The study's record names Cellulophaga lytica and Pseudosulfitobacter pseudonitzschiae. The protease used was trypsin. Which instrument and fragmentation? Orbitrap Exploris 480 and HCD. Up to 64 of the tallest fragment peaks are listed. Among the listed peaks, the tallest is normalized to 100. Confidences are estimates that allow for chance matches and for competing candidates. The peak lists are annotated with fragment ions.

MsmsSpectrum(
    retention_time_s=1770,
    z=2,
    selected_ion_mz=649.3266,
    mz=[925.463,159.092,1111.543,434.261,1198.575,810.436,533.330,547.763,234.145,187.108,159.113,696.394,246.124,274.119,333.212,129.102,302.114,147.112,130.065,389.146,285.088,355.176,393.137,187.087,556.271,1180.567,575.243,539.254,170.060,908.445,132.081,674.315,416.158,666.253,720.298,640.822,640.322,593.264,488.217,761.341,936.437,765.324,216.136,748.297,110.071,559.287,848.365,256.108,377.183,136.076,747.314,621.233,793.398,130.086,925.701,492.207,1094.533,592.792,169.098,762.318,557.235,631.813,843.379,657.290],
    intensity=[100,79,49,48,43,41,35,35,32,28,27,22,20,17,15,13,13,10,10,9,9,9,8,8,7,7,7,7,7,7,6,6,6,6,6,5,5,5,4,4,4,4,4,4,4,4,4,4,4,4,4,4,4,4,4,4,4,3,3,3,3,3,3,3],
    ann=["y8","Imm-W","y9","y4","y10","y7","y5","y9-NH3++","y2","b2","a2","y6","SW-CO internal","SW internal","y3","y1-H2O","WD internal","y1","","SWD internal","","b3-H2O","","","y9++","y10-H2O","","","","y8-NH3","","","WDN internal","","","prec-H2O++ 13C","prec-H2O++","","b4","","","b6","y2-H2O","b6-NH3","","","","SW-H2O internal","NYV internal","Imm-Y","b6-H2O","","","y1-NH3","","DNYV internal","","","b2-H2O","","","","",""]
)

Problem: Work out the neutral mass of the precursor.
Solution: Computed: 1296.639 Da. Method: (m/z − 1.00728) × 2.

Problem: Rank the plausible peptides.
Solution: VSWDNYVTVSK (secure, 99%)